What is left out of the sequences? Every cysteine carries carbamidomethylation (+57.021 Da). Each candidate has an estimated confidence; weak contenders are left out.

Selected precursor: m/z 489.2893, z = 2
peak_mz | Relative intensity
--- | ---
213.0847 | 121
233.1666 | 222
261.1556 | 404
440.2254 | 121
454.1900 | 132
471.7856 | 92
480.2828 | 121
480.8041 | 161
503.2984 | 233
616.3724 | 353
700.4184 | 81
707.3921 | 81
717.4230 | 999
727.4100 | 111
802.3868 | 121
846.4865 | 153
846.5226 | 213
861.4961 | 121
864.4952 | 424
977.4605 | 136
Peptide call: IFTLLENK, high, 98%
Mods: none
Elemental formula: C46H76N10O13
Precursor mass error: +4.8 ppm
Matched intensity: 61%
Bonds covered: 4 of 7
Source protein: histidine--tRNA ligase (hars1.L, A0A1L8GX12)
Position in protein: 393-400
Taxon: Xenopus laevis
Measured neutral mass: 976.564 Da
Stretches of unproven order: L4-E6, N7-K8
Explained peaks: [(616.3724, "y5"), (864.4952, "y7"), (261.1556, "b2"), (717.4230, "b6"), (846.4865, "y7-H2O"), (233.1666, "a2"), (480.2828, "p-H2O^2+")]

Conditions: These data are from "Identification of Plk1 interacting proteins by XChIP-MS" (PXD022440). Sample origin: Xenopus laevis. Digested with trypsin. The measurements were made on TripleTOF 4600.